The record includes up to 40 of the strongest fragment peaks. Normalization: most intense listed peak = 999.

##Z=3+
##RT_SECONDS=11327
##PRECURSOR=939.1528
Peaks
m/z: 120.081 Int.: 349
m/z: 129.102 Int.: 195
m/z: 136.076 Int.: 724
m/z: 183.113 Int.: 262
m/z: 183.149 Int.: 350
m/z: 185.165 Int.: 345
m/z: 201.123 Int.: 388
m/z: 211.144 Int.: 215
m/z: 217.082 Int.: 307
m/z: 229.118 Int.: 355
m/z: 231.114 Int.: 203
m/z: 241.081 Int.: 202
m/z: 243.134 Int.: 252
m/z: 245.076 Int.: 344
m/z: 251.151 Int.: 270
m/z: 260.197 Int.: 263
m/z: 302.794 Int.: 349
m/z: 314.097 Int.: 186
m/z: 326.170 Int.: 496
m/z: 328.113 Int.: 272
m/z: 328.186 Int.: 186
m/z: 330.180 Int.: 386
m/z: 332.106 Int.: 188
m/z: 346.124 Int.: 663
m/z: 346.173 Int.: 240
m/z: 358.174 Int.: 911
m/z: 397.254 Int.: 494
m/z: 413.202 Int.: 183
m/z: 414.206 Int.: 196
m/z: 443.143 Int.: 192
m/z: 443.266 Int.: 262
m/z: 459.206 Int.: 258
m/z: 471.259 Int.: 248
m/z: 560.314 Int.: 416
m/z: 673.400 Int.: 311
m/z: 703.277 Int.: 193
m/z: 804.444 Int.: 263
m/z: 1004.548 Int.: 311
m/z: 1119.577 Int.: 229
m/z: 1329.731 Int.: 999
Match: [Gln->pyro-Glu]-QFVIDESEELLSLPLDSLMLYHLK
Confidence: 90%
Close rivals: none found
PTMs: cyclisation to pyroglutamate on the N-terminus | Share of listed intensity explained: 87% | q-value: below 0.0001 | Source protein: Conjugal transfer protein (taxB, B1VJ57) | Neutral mass: 2814.437 Da | Stretches of unproven order: Q1-V3, D5-L13, P14-L15, S17-L18, L23-K24
Peak labels:
m/z 1329.731: y11
m/z 358.174: b3
m/z 136.076: immonium Y
m/z 346.124: int. ESE
m/z 326.170: int. PLD
m/z 397.254: y3
m/z 560.314: y4
m/z 201.123: int. LS
m/z 330.180: a3
m/z 229.118: int. ID
m/z 183.149: int. LP-CO
m/z 120.081: immonium F
m/z 245.076: int. DE
m/z 673.400: y5
m/z 1004.548: y8
m/z 217.082: int. ES
m/z 328.113: int. ESE-H2O
m/z 251.151: int. HL
m/z 804.444: y6
m/z 260.197: y2
m/z 183.113: int. LS-H2O
m/z 443.266: a4
m/z 459.206: int. SEEL
m/z 243.134: int. EL
m/z 471.259: b4
m/z 1119.577: y9
m/z 211.144: int. LP
m/z 231.114: a2
m/z 129.102: y1-H2O
m/z 332.106: int. DES
m/z 314.097: int. DES-H2O
m/z 328.186: int. VID
m/z 413.202: int. PLDS

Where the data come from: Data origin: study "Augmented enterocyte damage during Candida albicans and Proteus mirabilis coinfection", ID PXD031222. Species listed for the study: Candida albicans and Proteus mirabilis HI4320. Experimental condition: strain: HI4320; medium: KBM cell culture medium; treatment: none (unconditioned medium); time: 5 h. The proteins were cleaved with trypsin. Tandem mass spectra were obtained on Q Exactive HF.